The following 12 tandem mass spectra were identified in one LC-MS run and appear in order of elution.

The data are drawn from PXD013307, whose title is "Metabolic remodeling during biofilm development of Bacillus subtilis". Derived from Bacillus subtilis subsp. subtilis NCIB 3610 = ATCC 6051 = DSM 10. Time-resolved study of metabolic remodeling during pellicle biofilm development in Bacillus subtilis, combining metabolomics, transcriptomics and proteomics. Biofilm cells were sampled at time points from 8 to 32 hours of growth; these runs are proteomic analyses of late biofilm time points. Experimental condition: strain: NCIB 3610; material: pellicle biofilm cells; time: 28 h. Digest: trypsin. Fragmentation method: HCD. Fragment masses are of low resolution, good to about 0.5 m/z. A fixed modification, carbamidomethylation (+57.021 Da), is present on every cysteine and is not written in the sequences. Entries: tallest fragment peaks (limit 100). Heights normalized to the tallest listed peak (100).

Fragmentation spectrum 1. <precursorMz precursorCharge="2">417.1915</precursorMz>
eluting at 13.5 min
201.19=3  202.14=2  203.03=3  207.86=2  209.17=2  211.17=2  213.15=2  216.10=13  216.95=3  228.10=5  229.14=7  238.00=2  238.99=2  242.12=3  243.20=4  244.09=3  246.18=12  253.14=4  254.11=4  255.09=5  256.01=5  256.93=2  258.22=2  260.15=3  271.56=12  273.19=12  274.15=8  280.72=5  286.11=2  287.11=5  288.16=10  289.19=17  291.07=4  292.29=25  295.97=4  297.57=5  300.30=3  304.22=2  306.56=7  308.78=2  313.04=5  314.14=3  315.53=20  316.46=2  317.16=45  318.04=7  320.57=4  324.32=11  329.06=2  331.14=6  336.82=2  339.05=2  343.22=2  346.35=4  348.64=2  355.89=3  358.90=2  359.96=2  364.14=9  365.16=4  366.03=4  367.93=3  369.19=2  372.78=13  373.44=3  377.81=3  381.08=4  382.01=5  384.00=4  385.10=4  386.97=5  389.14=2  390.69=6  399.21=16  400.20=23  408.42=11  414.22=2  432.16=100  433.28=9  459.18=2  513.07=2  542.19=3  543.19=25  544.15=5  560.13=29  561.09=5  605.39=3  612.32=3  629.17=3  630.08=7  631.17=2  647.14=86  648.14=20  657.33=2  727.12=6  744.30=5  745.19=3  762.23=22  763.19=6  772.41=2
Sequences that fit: {"ADSQDAAR": "99%"}
Modifications: none
Molecular formula: C31H52N12O15
Mass error: +1.1 ppm
Explained intensity: 51%
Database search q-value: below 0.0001
Observed mass: 832.368 Da
Fragment ions: 432.16 y4, 647.14 y6, 317.16 y3, 560.13 y5, 543.19 y5-NH3, 762.23 y7, 648.14 y6 iso1, 372.78 y7-H2O 2+, 246.18 y2, 408.42 prec-H2O 2+, 324.32 y6 2+, 433.28 y4 iso1, 763.19 y7 iso1, 256.01 b3-H2O, 744.30 y7-H2O, 561.09 y5 iso1, 544.15 y5-NH3 iso1, 385.10 b4-NH3, 542.19 y5-H2O

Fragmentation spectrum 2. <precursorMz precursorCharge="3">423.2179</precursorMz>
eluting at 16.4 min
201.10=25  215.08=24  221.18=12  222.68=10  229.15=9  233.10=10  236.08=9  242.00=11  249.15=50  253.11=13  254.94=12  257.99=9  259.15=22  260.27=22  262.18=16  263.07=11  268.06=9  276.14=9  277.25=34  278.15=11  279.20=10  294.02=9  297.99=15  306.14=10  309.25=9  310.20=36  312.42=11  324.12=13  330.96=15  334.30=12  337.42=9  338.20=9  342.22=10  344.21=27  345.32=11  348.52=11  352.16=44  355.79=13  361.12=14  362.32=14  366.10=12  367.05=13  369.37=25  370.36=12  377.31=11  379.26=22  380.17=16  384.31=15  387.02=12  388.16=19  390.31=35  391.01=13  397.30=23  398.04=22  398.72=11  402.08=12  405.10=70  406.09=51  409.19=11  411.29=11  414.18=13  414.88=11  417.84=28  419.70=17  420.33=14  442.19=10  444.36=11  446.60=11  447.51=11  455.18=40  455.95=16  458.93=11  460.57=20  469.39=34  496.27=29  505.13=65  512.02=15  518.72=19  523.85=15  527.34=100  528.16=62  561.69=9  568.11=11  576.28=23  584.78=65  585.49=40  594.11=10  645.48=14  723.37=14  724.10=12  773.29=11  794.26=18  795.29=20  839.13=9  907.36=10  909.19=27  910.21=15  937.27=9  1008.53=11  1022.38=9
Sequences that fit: {"VDHRDNAEALK": "99%"}
Modifications: none
Molecular formula: C52H86N18O19
Mass error: +0.2 ppm
Explained intensity: 28%
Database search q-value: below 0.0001
Observed mass: 1266.632 Da
Fragment ions: 527.34 y9 2+, 405.10 b7 2+, 505.13 b9 2+, 584.78 y10 2+, 352.16 b3, 390.31 y10 3+, 469.39 b8 2+, 369.37 b6 2+, 215.08 b2, 260.27 y2, 645.48 y6, 312.42 b5 2+, 1008.53 b9, 458.93 y8 2+, 937.27 b8

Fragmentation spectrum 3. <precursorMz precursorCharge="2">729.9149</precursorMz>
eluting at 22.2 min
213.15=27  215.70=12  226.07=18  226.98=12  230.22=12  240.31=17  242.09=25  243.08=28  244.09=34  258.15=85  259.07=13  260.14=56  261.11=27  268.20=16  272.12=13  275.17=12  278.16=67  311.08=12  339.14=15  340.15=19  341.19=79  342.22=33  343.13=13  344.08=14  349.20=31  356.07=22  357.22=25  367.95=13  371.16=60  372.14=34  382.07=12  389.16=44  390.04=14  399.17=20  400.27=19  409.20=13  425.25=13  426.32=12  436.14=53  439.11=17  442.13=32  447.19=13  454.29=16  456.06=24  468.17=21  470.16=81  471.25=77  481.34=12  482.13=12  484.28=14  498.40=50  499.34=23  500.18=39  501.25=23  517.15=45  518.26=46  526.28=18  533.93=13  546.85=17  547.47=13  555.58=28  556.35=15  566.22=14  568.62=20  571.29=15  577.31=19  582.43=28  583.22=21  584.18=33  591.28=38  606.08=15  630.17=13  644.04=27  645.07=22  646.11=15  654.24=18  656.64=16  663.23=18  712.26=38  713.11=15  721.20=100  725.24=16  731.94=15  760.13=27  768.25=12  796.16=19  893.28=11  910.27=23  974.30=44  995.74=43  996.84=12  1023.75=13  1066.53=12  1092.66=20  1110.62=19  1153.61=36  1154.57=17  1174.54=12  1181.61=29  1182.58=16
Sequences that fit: {"KRQLQAAGGISAMK": "99%"}
Modifications: none
Molecular formula: C61H111N21O18S
Mass error: +1.1 ppm
Explained intensity: 19%
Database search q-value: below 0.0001
Observed mass: 1457.815 Da
Fragment ions: 721.20 prec-H2O 2+, 278.16 y2, 260.14 y2-H2O, 436.14 y4, 349.20 y3, 1181.61 b12, 1092.66 b11-H2O, 1110.62 b11, 526.28 b4, 663.23 y7, 654.24 b5, 1182.58 b12 iso1, 268.20 b2-NH3, 1023.75 b10, 1174.54 y12

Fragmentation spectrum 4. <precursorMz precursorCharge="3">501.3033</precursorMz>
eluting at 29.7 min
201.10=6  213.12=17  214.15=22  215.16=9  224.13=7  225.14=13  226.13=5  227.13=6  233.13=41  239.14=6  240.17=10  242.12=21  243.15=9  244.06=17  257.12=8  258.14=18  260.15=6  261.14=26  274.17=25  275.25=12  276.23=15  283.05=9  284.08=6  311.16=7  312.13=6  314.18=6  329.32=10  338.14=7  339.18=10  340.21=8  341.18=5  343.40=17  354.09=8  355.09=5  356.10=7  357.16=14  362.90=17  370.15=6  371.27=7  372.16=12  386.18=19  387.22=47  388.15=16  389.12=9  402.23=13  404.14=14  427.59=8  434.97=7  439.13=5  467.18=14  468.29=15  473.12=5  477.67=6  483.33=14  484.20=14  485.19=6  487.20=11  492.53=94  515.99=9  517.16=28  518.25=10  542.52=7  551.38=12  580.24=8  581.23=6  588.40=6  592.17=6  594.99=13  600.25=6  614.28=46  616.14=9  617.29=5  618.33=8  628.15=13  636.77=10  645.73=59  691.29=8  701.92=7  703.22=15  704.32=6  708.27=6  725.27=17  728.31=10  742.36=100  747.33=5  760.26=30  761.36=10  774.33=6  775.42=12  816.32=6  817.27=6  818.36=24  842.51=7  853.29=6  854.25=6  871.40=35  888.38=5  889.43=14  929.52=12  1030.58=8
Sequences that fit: {"VITSATSNGALVLKK": "90%"}
Modifications: none
Molecular formula: C66H120N18O21
Mass error: +0.4 ppm
Explained intensity: 18%
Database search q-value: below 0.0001
Observed mass: 1500.888 Da
Fragment ions: 645.73 y13 2+, 614.28 b13 2+, 258.14 y2-NH3, 213.12 b2, 594.99 y12 2+, 929.52 y9, 551.38 y11 2+, 487.20 y4, 728.31 y7, 515.99 y10 2+, 1030.58 y10, 257.12 y2-H2O, 701.92 y14 2+, 371.27 y3-NH3, 842.51 y8, 314.18 b3, 774.33 b8

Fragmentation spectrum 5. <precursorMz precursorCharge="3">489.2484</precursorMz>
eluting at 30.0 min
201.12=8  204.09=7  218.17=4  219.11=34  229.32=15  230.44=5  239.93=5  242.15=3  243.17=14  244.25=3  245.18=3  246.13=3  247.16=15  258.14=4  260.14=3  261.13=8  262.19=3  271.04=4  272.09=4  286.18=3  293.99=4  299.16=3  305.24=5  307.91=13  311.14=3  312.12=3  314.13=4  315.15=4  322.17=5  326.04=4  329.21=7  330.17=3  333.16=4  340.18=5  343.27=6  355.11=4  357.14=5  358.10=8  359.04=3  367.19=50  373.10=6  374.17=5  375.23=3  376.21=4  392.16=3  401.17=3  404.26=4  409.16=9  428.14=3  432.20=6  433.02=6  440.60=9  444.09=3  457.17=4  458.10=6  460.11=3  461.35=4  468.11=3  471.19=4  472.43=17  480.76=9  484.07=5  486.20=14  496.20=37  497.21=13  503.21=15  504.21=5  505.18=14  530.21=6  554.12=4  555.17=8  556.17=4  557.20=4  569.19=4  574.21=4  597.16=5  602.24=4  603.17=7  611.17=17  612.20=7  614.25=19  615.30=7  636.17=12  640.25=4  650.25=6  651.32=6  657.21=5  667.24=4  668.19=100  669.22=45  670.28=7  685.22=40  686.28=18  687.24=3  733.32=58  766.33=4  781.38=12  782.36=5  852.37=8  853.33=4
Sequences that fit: {"KEDIQAIGDSSFR": "99%"}
Modifications: none
Molecular formula: C62H100N18O23
Mass error: +1.7 ppm
Explained intensity: 36%
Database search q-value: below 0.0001
Observed mass: 1464.723 Da
Fragment ions: 668.19 y6, 685.22 b6, 496.20 y4, 614.25 b5, 686.28 b6 iso1, 611.17 y5, 486.20 b4, 307.91 b5 2+, 497.21 y4 iso1, 781.38 y7, 409.16 y3, 852.37 y8, 615.30 b5 iso1, 612.20 y5 iso1, 373.10 b3, 782.36 y7 iso1, 322.17 y2, 853.33 y8 iso1, 258.14 b2

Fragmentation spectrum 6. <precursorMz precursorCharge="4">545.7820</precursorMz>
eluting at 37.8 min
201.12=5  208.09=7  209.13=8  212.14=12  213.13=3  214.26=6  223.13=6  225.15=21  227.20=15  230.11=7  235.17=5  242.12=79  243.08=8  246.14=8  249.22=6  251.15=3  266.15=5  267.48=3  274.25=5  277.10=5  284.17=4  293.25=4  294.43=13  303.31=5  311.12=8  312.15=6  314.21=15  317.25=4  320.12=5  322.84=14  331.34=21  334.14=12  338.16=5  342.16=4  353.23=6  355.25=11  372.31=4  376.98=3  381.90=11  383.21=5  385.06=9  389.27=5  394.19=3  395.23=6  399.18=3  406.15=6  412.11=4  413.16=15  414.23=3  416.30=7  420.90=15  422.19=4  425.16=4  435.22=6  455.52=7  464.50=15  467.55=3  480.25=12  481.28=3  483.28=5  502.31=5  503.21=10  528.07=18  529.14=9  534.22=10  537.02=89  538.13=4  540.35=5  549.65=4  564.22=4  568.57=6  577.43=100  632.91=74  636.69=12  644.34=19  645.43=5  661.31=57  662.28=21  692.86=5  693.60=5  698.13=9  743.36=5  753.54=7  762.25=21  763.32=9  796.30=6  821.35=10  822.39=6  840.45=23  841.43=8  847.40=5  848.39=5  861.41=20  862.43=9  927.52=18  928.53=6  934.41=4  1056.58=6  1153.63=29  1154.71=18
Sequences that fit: {"AHNPNVYLSSYIGFHPHVK": "90%"}
Modifications: none
Molecular formula: C102H146N28O26
Mass error: +1.2 ppm
Explained intensity: 7%
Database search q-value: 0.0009
Observed mass: 2179.099 Da
Fragment ions: 636.69 y11 2+, 480.25 y4, 534.22 b5, 821.35 y7, 246.14 y2, 209.13 b2, 822.39 y7 iso1, 796.30 b7, 692.86 y12 2+, 383.21 y3, 934.41 y8, 481.28 y4 iso1

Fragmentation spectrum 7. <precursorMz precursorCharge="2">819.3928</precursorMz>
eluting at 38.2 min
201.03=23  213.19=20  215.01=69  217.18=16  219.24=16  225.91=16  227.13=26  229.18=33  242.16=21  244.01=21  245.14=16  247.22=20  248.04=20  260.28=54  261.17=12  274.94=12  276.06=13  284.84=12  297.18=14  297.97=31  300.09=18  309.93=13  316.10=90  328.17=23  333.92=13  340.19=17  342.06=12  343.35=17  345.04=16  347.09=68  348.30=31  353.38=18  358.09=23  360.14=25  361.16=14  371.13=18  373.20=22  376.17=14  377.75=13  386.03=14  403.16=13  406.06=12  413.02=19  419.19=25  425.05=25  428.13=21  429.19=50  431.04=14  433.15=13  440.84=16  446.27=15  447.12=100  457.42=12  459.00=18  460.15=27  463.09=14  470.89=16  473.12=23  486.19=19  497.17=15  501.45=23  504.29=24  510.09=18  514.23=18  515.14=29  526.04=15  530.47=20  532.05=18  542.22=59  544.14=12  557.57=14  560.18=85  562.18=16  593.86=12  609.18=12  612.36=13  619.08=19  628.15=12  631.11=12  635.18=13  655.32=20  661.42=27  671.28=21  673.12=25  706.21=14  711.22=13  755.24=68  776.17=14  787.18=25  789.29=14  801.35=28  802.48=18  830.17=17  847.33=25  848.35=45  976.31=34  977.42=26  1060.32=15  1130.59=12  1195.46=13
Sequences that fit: {"DVLDAM[+15.9949]EADSNISLK with an M+1 precursor": "85%"}
Modifications: oxidation on M6
Molecular formula: C67H113N17O28S
Explained intensity: 19%
Observed mass: 1636.771 Da (M+1 peak)
Fragment ions: 215.01 b2, 347.09 y3, 260.28 y2, 976.31 y9 or b9, 460.15 y4, 661.42 y6 or b6, 425.05 b4-H2O, 847.33 y8, 328.17 b3, 242.16 y2-H2O, 486.19 a5, 514.23 b5, 300.09 a3, 776.17 y7

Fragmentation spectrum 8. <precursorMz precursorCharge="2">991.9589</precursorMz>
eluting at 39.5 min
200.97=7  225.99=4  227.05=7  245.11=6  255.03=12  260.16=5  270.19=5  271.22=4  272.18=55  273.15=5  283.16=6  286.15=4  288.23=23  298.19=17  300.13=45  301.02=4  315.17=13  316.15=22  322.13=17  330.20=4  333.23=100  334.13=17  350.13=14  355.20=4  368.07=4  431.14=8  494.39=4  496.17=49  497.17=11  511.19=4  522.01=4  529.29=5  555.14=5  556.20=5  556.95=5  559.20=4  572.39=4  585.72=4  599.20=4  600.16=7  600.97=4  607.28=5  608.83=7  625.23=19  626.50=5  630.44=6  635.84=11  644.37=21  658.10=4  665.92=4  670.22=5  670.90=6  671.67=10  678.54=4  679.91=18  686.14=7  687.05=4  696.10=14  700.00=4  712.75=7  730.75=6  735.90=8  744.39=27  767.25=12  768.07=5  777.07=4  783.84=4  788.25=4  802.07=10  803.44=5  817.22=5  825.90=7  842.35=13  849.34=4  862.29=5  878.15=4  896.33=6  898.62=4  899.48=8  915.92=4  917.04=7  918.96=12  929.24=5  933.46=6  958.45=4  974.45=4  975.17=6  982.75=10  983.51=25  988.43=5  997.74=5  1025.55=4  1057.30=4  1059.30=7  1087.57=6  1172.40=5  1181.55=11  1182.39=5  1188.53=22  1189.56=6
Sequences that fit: {"WLMQQDREEAAEYWK": "99%"}
Modifications: none
Molecular formula: C89H127N23O27S
Mass error: +2.0 ppm
Explained intensity: 51%
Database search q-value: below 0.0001
Observed mass: 1981.903 Da
Fragment ions: 333.23 y2, 272.18 a2, 496.17 y3, 300.13 b2, 744.39 b12 2+, 316.15 y2-NH3, 1188.53 a9, 644.37 b10 2+, 625.23 y4, 679.91 b11 2+, 842.35 y13 2+, 315.17 y2-H2O, 918.96 b14 2+, 767.25 y6, 497.17 y3 iso1, 1181.55 y9, 982.75 prec-H2O 2+, 431.14 b3, 1087.57 b8, 896.33 y7, 1182.39 y9 iso1, 670.22 b5-NH3, 768.07 y6 iso1, 607.28 y4-H2O, 559.20 b4, 958.45 b7

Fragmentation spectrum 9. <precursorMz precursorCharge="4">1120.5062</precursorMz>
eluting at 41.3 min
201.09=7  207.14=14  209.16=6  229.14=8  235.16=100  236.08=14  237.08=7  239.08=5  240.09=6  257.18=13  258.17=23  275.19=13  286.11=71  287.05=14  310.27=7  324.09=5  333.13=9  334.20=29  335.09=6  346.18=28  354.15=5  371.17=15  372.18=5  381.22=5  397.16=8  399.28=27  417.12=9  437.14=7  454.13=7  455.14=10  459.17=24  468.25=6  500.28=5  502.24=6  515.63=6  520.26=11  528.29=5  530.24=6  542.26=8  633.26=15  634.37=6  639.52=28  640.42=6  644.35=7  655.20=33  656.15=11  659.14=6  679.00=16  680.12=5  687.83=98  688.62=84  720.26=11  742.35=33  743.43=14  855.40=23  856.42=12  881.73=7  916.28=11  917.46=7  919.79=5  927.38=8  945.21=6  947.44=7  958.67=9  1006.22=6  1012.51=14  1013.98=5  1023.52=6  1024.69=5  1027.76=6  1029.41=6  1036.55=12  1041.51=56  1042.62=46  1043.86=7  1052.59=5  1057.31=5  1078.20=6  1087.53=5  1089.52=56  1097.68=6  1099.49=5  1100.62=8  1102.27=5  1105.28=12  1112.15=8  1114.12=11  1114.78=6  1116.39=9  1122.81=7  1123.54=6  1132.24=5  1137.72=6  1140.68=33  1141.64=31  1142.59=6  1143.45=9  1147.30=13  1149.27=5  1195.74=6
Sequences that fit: {"GIDLMEGSEEEHEEHDHGEHEHSHAMDPHVWLSPVLAQK": "90%"}
Modifications: none
Molecular formula: C191H280N56O66S2
Mass error: +5.4 ppm
Explained intensity: 42%
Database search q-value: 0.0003
Observed mass: 4477.996 Da
Fragment ions: 687.83 y12 2+, 286.11 b3, 1041.51 y9, 1042.62 y9 iso1, 742.35 y7, 1140.68 y10, 655.20 y6, 346.18 y3, 639.52 y11 2+, 399.28 b4, 459.17 y4, 258.17 a3 or y2-NH3, 855.40 y8, 371.17 a4, 743.43 y7 iso1, 275.19 y2, 856.42 y8 iso1, 656.15 y6 iso1, 958.67 y17 2+, 1023.52 y9-H2O, 530.24 b5, 659.14 b6, 381.22 b4-H2O

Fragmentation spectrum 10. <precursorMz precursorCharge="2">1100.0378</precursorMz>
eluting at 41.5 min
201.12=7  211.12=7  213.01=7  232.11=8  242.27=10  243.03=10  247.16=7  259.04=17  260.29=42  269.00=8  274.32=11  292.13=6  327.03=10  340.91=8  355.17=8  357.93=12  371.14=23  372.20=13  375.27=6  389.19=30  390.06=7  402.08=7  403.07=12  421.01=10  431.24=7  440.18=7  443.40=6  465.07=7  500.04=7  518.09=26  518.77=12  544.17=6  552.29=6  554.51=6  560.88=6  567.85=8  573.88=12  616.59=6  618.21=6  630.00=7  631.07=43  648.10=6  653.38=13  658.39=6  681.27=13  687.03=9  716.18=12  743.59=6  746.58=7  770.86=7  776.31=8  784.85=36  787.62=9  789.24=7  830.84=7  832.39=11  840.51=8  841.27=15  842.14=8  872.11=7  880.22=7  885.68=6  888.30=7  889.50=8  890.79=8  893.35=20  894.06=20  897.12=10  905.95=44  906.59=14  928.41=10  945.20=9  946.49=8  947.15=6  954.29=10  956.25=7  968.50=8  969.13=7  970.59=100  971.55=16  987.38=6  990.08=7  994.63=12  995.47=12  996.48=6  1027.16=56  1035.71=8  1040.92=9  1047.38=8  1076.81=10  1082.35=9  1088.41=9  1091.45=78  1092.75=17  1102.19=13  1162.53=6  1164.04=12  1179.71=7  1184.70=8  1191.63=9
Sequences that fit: {"KYEMESARPVDFDIEELK": "99%"}
Modifications: none
Molecular formula: C97H151N23O33S
Mass error: +2.1 ppm
Explained intensity: 40%
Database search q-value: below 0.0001
Observed mass: 2198.061 Da
Fragment ions: 970.59 b16 2+, 1027.16 b17 2+ or y17-H2O 2+, 905.95 b15 2+, 631.07 y5, 260.29 y2, 784.85 b13 2+, 389.19 y3, 518.09 y4, 371.14 y3-H2O, 893.35 y7, 681.27 b5, 653.38 a5, 995.47 b8, 403.07 b3-H2O, 421.01 b3, 1191.63 b10, 390.06 y3 iso1, 996.48 b8 iso1, 292.13 b2, 552.29 b4

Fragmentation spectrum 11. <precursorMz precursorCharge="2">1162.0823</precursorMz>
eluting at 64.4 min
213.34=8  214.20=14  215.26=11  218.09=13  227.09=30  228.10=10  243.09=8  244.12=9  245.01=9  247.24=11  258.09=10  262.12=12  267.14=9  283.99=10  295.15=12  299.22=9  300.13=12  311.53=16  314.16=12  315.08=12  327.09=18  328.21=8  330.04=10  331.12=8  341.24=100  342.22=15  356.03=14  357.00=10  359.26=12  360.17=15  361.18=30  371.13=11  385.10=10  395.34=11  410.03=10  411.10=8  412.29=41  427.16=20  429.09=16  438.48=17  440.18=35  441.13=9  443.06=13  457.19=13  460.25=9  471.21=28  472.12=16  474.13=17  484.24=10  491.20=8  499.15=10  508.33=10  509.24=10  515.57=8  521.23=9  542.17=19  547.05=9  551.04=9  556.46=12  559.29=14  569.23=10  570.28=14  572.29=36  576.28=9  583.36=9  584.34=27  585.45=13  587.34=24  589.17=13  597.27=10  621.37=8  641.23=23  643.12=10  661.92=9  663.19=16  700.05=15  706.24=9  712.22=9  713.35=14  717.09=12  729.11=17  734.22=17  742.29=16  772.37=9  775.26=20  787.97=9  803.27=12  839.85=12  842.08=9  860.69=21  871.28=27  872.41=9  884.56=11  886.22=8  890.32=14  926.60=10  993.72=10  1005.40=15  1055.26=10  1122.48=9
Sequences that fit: {"LLNVFFSTEAPVDDWEEIAK": "99%"}
Modifications: none
Molecular formula: C108H159N23O34
Mass error: +3.5 ppm
Explained intensity: 30%
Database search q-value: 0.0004
Observed mass: 2322.150 Da
Fragment ions: 341.24 b3, 412.29 a4, 572.29 y5-NH3, 440.18 b4, 227.09 b2, 587.34 b5, 775.26 y6, 734.22 b6, 1005.40 y8, 570.28 b5-NH3, 890.32 y7, 559.29 a5, 218.09 y2, 589.17 y5, 803.27 b7-H2O, 569.23 b5-H2O, 1122.48 b10, 460.25 y4, 441.13 b4 iso1

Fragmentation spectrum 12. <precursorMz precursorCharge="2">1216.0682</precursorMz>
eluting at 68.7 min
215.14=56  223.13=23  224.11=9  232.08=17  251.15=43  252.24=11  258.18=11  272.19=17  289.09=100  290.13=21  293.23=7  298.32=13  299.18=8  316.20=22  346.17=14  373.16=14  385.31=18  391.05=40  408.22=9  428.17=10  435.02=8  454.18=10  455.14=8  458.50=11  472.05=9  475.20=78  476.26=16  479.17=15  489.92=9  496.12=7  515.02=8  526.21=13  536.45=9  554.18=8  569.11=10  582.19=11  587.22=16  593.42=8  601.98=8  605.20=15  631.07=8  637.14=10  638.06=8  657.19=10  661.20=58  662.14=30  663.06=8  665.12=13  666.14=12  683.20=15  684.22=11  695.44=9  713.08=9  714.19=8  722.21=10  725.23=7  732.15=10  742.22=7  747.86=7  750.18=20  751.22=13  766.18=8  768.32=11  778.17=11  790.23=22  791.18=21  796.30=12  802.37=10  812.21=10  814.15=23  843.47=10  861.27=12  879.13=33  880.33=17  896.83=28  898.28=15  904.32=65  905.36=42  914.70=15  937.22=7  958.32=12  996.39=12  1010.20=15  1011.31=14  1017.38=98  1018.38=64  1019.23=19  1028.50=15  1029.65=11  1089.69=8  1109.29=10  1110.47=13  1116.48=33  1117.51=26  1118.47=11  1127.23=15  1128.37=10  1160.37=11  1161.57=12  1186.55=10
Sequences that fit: {"TITSSDYEMVTSVLNEWWGGR": "99%"}
Modifications: none
Molecular formula: C107H159N27O36S
Mass error: +2.3 ppm
Explained intensity: 45%
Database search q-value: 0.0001
Observed mass: 2430.122 Da
Fragment ions: 289.09 y3, 1017.38 y8, 475.20 y4, 904.32 y7, 1018.38 y8 iso1, 661.20 y5, 215.14 b2, 905.36 y7 iso1, 1116.48 y9, 662.14 y5 iso1, 1117.51 y9 iso1, 316.20 b3, 790.23 y6, 750.18 b7-H2O, 232.08 y2, 476.26 y4 iso1, 587.22 b6-H2O, 605.20 b6, 1028.50 b9, 768.32 b7, 1029.65 b9 iso1, 593.42 y10-H2O 2+